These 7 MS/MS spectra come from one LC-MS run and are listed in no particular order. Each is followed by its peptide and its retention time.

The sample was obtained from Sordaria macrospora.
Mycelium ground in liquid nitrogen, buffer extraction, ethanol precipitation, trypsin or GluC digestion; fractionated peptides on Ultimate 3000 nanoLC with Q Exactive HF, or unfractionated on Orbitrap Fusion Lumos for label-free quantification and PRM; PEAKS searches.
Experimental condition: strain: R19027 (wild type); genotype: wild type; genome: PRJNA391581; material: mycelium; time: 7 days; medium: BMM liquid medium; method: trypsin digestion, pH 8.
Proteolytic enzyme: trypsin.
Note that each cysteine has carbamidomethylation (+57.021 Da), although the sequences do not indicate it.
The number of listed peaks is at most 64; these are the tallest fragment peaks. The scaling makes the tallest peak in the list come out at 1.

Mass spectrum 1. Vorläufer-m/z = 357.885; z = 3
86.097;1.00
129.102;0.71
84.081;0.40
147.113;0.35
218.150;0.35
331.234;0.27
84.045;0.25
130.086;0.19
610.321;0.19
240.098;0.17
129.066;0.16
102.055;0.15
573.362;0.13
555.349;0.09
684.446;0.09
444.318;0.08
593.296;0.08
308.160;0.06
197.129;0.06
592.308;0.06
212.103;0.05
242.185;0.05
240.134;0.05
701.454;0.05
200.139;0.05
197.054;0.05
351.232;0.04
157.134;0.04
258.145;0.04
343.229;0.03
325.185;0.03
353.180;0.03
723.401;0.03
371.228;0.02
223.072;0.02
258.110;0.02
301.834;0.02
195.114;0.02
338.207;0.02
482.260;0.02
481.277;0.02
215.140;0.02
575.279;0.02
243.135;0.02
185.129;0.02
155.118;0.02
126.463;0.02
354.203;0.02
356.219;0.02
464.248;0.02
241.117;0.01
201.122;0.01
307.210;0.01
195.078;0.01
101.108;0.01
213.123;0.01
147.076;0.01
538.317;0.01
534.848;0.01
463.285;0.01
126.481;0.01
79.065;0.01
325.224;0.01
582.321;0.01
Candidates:
  EQIKEILAK, probability 99%
Fragment annotation: 86.097 (immonium L/I), 129.102 (y1-H2O), 84.081 (immonium K-NH3), 147.113 (y1), 218.150 (y2), 331.234 (y3), 84.045 (immonium E-H2O), 130.086 (y1-NH3), 610.321 (b5-H2O), 240.098 (b2-H2O), 102.055 (a1), 573.362 (y5), 555.349 (y5-H2O), 444.318 (y4), 242.185 (internal-IK), 240.134 (internal-KE-H2O), 701.454 (y6), 200.139 (y2-H2O), 351.232 (y6++), 157.134 (internal-LA-CO), 258.145 (internal-KE), 353.180 (b3-H2O), 723.401 (b6-H2O), 371.228 (internal-IKE), 258.110 (b2), 338.207 (internal-EIL-H2O), 482.260 (b4-NH3), 481.277 (b4-H2O), 215.140 (internal-EI-CO), 243.135 (internal-EI), 185.129 (internal-LA), 356.219 (internal-EIL), 201.122 (y2-NH3), 101.108 (immonium K), 463.285 (y8-NH3++)
Recorded at 20.9 min

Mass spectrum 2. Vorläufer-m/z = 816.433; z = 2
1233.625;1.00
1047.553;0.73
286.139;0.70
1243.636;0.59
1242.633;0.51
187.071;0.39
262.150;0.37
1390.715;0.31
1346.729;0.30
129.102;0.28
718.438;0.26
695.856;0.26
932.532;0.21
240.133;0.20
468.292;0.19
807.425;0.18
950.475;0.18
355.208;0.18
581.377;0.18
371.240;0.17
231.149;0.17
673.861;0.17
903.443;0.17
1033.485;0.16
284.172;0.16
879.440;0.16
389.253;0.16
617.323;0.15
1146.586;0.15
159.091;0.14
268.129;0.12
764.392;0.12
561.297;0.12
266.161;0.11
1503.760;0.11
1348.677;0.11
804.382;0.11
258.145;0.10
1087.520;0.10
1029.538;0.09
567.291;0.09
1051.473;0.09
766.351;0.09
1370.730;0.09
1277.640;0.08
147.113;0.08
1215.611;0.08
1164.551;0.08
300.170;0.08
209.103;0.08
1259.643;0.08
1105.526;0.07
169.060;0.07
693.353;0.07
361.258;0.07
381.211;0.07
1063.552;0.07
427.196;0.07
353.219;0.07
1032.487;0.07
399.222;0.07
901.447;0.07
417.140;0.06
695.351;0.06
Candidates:
  EGVLWDDVHLLAHK, probability 99%
Fragment annotation: 1233.625 (y10), 1047.553 (y9), 286.139 (b3), 187.071 (b2), 1346.729 (y11), 129.102 (y1-H2O), 718.438 (y6), 932.532 (y8), 468.292 (y4), 807.425 (prec-H2O++), 355.208 (y3), 581.377 (y5), 673.861 (y11++), 1033.485 (b9-H2O), 284.172 (y2), 617.323 (y10++), 159.091 (immonium W), 268.129 (b3-H2O), 266.161 (y2-H2O), 1348.677 (b12), 258.145 (a3), 1029.538 (y9-H2O), 567.291 (b5-H2O), 1051.473 (b9), 1277.640 (b11), 147.113 (y1), 1215.611 (y10-H2O), 1164.551 (b10), 300.170 (internal-LW), 209.103 (internal-AH), 1259.643 (b11-H2O), 169.060 (b2-H2O), 381.211 (b4-H2O), 399.222 (b4), 417.140 (internal-WDD)
Recorded at 57.3 min

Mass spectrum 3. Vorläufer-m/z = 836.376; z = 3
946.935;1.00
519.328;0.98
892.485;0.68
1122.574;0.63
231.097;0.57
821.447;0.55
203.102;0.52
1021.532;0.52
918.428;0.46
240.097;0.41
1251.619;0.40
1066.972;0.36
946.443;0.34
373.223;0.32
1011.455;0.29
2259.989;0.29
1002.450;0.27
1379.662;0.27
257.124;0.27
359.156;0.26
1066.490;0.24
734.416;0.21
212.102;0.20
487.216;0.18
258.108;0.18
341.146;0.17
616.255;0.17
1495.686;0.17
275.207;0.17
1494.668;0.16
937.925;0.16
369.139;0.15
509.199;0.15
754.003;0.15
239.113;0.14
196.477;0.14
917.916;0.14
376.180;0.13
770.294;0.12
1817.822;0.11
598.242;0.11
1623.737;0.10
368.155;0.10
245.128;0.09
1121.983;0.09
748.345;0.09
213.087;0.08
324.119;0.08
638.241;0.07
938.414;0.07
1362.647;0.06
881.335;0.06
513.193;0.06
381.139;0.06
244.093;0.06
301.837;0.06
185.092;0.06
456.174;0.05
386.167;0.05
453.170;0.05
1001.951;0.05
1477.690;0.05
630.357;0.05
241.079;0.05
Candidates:
  TEQQEGPNEDQETEASSQPFKK, probability 99%
Fragment annotation: 519.328 (y4), 892.485 (y8), 1122.574 (y10), 231.097 (b2), 821.447 (y7), 203.102 (a2), 1021.532 (y9), 240.097 (internal-EQ-H2O), 1251.619 (y11), 946.443 (y17++), 373.223 (internal-PFK), 2259.989 (y20-NH3), 1002.450 (y18-NH3++), 1379.662 (y12), 257.124 (internal-QQ), 359.156 (b3), 734.416 (y6), 212.102 (internal-PN), 487.216 (b4), 258.108 (internal-EQ), 341.146 (b3-H2O), 616.255 (b5), 275.207 (y2), 937.925 (y17-NH3++), 917.916 (y16++), 1817.822 (y16-NH3), 598.242 (b5-H2O), 1623.737 (y14), 368.155 (internal-EQQ-H2O), 245.128 (internal-PF), 213.087 (b2-H2O), 1362.647 (y12-NH3), 244.093 (internal-NE), 456.174 (internal-PNED), 386.167 (internal-EQQ), 1001.951 (y18-H2O++), 1477.690 (y13-NH3), 630.357 (y5-NH3)
Recorded at 18.9 min

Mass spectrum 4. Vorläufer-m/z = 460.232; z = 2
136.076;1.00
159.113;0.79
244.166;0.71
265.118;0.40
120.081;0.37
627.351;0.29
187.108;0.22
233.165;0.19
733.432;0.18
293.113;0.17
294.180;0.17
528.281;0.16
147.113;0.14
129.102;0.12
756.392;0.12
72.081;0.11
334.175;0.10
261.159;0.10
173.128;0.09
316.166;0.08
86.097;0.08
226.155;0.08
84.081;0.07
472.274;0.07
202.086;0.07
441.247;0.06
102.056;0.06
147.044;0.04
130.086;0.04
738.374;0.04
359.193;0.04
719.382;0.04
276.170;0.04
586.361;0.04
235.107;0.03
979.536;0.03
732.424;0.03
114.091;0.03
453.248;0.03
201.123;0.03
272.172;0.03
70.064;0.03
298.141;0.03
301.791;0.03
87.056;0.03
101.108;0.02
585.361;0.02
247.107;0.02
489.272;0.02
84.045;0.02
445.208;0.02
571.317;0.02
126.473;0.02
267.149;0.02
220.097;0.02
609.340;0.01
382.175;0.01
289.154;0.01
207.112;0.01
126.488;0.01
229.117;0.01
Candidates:
  YEVSFFK, probability 99%
Fragment annotation: 136.076 (immonium Y), 265.118 (a2), 120.081 (immonium F), 627.351 (y5), 293.113 (b2), 294.180 (y2), 528.281 (y4), 147.113 (y1), 129.102 (y1-H2O), 756.392 (y6), 72.081 (immonium V), 84.081 (immonium K-NH3), 441.247 (y3), 102.056 (immonium E), 130.086 (y1-NH3), 738.374 (y6-H2O), 276.170 (y2-H2O), 235.107 (internal-SF), 201.123 (internal-EV-CO), 101.108 (immonium K), 84.045 (immonium E-H2O), 609.340 (y5-H2O), 382.175 (internal-SFF), 207.112 (internal-SF-CO), 229.117 (internal-EV)
Another precursor seems to contribute: SVFIIDPK (2+, m/z 459.77): 187.108 (b2), 244.166 (y2), 334.175 (b3), 359.193 (y3), 472.274 (y4), 585.361 (y5), 732.424 (y6)
Recorded at 48.4 min

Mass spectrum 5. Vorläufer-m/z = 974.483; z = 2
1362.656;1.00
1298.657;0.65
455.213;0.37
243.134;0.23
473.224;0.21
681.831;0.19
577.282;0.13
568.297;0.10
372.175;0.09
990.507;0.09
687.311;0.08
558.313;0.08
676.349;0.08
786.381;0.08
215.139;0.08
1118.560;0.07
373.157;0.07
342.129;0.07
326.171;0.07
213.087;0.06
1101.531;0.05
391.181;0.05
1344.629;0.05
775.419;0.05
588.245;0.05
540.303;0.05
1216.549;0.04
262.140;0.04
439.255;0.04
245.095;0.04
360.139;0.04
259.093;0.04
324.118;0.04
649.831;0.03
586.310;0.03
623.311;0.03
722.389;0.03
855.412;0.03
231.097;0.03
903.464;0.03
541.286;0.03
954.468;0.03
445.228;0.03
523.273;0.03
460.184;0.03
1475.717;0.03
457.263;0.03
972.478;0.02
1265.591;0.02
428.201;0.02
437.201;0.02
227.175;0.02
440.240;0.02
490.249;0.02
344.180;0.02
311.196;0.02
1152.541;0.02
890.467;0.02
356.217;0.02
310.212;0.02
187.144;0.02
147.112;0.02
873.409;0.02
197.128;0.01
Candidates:
  LEETIPM[Oxidation]QSQVVSVEDK, probability 99%
Fragment annotation: 1362.656 (y12), 1298.657 (y12-CH4SO), 455.213 (b4-H2O), 243.134 (b2), 473.224 (b4), 681.831 (y12++), 577.282 (y5), 568.297 (b5-H2O), 372.175 (b3), 990.507 (y9), 687.311 (internal-PM[Oxidation]QSQV), 558.313 (a5), 676.349 (y6), 215.139 (a2), 1118.560 (y10), 342.129 (internal-EET-H2O), 213.087 (internal-ET-H2O), 1101.531 (y10-NH3), 391.181 (y3), 1344.629 (y12-H2O), 775.419 (y7), 588.245 (internal-PM[Oxidation]QSQ), 262.140 (y2), 245.095 (internal-PM[Oxidation]), 360.139 (internal-EET), 259.093 (internal-EE), 649.831 (y12-CH4SO++), 586.310 (b5), 231.097 (internal-ET), 445.228 (a4), 460.184 (internal-PM[Oxidation]QS), 1265.591 (y11), 490.249 (y4), 344.180 (a3), 147.112 (y1)
Recorded at 46.4 min

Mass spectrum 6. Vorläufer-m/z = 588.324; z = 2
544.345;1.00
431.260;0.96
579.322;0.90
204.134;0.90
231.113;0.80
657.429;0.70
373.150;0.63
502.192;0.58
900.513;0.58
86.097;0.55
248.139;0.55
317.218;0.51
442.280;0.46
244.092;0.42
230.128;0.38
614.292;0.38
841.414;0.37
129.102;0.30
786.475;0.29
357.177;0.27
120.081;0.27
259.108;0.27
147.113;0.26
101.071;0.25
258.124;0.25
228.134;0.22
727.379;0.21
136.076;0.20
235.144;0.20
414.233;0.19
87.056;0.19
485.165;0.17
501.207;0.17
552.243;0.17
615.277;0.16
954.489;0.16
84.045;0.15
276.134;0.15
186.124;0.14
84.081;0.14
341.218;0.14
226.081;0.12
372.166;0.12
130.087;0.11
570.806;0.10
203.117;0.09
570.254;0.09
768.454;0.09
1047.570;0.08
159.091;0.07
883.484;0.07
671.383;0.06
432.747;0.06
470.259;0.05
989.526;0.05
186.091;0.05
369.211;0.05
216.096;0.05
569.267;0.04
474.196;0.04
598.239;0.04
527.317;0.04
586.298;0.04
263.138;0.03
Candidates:
  QFNELINLGK, probability 99%
Fragment annotation: 544.345 (y5), 431.260 (y4), 579.322 (prec-H2O++), 204.134 (y2), 657.429 (y6), 373.150 (b3-NH3), 502.192 (b4-NH3), 900.513 (y8), 86.097 (immonium L/I), 248.139 (a2), 317.218 (y3), 244.092 (internal-NE), 614.292 (b5-H2O), 841.414 (b7-H2O), 129.102 (y1-H2O), 786.475 (y7), 357.177 (internal-NEL), 120.081 (immonium F), 259.108 (b2-NH3), 147.113 (y1), 101.071 (a1), 258.124 (b2-H2O), 228.134 (internal-IN), 727.379 (b6-H2O), 414.233 (y4-NH3), 87.056 (immonium N), 501.207 (b4-H2O), 615.277 (b5-NH3), 84.045 (immonium E-H2O), 276.134 (b2), 186.124 (y2-H2O), 84.081 (immonium K-NH3), 341.218 (internal-LIN), 226.081 (internal-NE-H2O), 372.166 (b3-H2O), 130.087 (y1-NH3), 768.454 (y7-H2O), 883.484 (y8-NH3), 470.259 (internal-NELI), 216.096 (internal-NE-CO), 527.317 (y5-NH3)
Recorded at 54.3 min

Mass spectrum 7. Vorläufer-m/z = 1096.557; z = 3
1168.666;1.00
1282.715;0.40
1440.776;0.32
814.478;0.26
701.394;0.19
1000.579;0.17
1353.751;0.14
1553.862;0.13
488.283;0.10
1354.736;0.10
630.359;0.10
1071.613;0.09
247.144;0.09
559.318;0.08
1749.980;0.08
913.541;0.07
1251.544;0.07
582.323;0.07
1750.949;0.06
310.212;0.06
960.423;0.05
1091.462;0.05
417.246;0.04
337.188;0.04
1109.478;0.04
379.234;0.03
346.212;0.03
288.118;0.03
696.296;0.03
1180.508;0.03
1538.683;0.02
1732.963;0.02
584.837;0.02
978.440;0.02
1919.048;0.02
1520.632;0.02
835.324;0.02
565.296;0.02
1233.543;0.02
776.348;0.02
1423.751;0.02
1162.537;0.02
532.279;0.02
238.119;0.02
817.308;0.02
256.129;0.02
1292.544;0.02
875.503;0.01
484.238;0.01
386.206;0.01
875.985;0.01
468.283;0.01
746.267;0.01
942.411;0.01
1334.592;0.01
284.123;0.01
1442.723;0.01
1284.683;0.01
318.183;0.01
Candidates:
  FVVADEDTTMAATGEPVLSANPASVLAAAALER, probability 99%
Fragment annotation: 1168.666 (y12), 1282.715 (y13), 1440.776 (y15), 814.478 (y8), 701.394 (y7), 1000.579 (y10), 1353.751 (y14), 1553.862 (y16), 488.283 (y4), 630.359 (y6), 1071.613 (y11), 247.144 (b2), 559.318 (y5), 1749.980 (y18), 913.541 (y9), 1251.544 (b12), 582.323 (internal-PVLSAN), 310.212 (internal-PVL), 960.423 (b9-H2O), 1091.462 (b10-H2O), 417.246 (b4), 1109.478 (b10), 346.212 (b3), 288.118 (internal-TGE), 1180.508 (b11), 1538.683 (b15), 1732.963 (y18-NH3), 584.837 (y12++), 978.440 (b9), 1919.048 (y20-NH3), 1233.543 (b12-H2O), 776.348 (b7), 1423.751 (y15-NH3), 532.279 (b5), 238.119 (internal-PAS-H2O), 256.129 (internal-PAS), 875.503 (y18++), 386.206 (internal-LSAN), 468.283 (internal-PVLSA), 1334.592 (b13-H2O), 284.123 (internal-GEP)
Recorded at 104.7 min